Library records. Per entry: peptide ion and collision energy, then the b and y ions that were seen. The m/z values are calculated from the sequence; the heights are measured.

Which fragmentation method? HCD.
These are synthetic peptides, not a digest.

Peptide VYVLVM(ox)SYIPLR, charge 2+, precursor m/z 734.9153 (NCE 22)
175.119 5 y1
263.139 36 b2
288.203 1 y2
362.207 37 b3
385.256 100 y3
448.239 2 y7^2+
475.292 26 b4
497.773 5 y8^2+
498.340 23 y4
554.315 11 y9^2+
574.360 17 b5
603.849 33 y10^2+
661.403 11 y5
685.381 5 y11^2+
721.395 9 b6
748.435 21 y6
808.427 4 b7
895.471 47 y7
971.491 12 b8
994.539 40 y8
1084.575 33 b9
1107.623 35 y9
1206.692 18 y10
1294.712 2 b11

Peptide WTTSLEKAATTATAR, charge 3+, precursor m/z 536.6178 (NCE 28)
175.119 3 y1
246.156 2 y2
288.134 16 b2
310.672 3 y6^2+
347.204 12 y3
418.241 21 y4
445.756 11 y9^2+
510.278 12 y10^2+
519.289 35 y5
545.282 1 b10^2+
566.820 11 y11^2+
610.336 32 y12^2+
620.336 32 y6
660.859 100 y13^2+
691.373 29 y7
711.383 68 y14^2+
717.367 2 b14^2+
762.410 31 y8
890.505 9 y9
917.473 2 b8
988.510 1 b9
1019.548 4 y10

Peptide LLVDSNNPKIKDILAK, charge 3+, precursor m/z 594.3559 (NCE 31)
147.113 11 y1
218.150 14 y2
227.175 39 b2
326.244 1 b3
331.234 6 y3
441.271 1 b4
444.318 9 y4
528.303 2 b5
559.345 4 y5
570.361 45 y10^2+
627.382 11 y11^2+
669.375 1 b12^2+
670.898 29 y12^2+
687.440 5 y6
728.412 53 y13^2+
777.946 100 y14^2+
800.524 5 y7
834.488 19 y15^2+
1139.715 10 y10
1337.742 2 b12

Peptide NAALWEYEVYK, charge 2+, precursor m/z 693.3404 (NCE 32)
147.113 16 y1
186.087 91 b2
257.124 100 b3
310.176 24 y2
370.208 11 b4
409.245 19 y3
508.740 2 y7^2+
538.287 13 y4
556.288 3 b5
701.350 27 y5
830.393 31 y6
1016.472 55 y7
1129.556 28 y8
1200.594 19 y9